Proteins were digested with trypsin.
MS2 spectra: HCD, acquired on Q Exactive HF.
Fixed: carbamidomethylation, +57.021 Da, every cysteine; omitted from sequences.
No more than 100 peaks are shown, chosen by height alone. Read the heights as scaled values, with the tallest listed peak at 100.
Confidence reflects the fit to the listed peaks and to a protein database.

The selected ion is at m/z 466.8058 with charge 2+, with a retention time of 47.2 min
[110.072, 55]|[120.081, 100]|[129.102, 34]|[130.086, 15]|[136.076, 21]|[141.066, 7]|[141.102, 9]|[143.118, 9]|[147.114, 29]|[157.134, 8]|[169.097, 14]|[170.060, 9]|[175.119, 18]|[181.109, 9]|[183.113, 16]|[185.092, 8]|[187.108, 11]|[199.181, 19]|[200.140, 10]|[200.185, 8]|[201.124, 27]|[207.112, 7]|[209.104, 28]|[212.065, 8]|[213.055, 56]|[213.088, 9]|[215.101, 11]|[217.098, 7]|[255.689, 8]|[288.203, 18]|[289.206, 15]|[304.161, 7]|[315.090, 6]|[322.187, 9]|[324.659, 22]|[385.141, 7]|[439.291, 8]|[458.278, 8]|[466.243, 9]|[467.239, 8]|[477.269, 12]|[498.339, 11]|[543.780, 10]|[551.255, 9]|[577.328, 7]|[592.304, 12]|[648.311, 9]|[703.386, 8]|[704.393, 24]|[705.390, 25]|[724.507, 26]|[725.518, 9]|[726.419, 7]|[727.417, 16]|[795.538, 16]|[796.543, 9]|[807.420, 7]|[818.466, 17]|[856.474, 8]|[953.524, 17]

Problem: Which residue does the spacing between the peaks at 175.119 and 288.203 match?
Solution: The residue mass of leucine or isoleucine (L/I) is 113.084, which matches the gap of 113.084.

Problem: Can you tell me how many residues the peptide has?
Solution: Its length is 8 residues.

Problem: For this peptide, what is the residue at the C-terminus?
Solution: Arginine, R.

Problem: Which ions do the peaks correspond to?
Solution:
| m/z | ion |
|---|---|
| 175.12 | y1+ |
| 288.20 | y2+ |
| 498.34 | y4+ |
| 724.51 | y6+ |
| 795.54 | y7+ |
| 209.10 | b2+ |
| 322.19 | b3+ |
| 181.11 | a2+ |
| 110.07 | Imm-H |
| 796.54 | y7+ isotope |

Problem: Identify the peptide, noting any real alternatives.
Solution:
1) HALLPILR (confident)

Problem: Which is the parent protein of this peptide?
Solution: carbonyl reductase (NADPH) (cbr1l, A0A8N7UZW2), residues 123 to 130.

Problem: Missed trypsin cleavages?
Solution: It has none.

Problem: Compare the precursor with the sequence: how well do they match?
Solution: The calculated m/z comes out at 466.8056, for an error of +0.3 ppm.

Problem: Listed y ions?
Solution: y1, y2, y4, y6 and y7.